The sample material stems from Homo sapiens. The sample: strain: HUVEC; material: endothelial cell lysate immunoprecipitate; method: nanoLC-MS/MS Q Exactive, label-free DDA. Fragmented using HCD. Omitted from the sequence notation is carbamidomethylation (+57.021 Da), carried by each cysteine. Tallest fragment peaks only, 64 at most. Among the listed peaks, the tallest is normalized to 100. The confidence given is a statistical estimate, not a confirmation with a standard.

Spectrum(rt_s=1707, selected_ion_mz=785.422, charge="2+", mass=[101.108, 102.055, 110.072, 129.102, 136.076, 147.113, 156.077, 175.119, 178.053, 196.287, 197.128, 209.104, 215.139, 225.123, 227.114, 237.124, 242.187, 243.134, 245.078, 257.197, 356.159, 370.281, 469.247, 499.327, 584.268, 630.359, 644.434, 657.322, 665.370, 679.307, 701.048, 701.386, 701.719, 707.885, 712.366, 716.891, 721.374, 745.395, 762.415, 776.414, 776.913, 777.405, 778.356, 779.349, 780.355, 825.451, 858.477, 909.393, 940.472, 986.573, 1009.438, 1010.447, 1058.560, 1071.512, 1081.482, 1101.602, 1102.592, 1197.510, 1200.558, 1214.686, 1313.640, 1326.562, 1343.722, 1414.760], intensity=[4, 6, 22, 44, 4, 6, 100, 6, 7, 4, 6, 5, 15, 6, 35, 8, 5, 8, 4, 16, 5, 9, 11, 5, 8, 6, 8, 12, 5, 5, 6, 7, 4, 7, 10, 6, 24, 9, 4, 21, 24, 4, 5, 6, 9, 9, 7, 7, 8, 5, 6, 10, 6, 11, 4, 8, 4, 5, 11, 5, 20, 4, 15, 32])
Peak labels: 156.077 is y1 +H | 227.114 is y2 +A | 356.159 is y3 +E | 469.247 is y4 +L | 584.268 is y5 +D | 712.366 is y6 +K | 825.451 is y7 +L | 940.472 is y8 +D | 1071.512 is y9 +M | 1200.558 is y10 +E | 1313.640 is y11 +L | 657.322 is y11^2+ | 721.374 is y12^2+ +K | 257.197 is b2 +KK | 370.281 is b3 +L | 499.327 is b4 +E | 630.359 is b5 +M | 745.395 is b6 +D | 858.477 is b7 +L | 986.573 is b8 +K | 1101.602 is b9 +D | 1214.686 is b10 +L | 1343.722 is b11 +E | 1414.760 is b12 +A | 707.885 is b12^2+ | 209.104 is y2-H2O | 101.108 is a1 | 776.414 is prec-H2O^2+ | 776.913 is prec-NH3^2+ | 215.139 is int(LE-CO) | 225.123 is int(LE-H2O) | 242.187 is int(KL) | 243.134 is int(LE) | 102.055 is immonium E | 110.072 is immonium H
Top hit: KKLEMDLKDLEAH (99%)
Calculated monoisotopic mass: 1568.8232 Da; Explained intensity: 71%; Taxon: Homo sapiens; Order taken from the database: none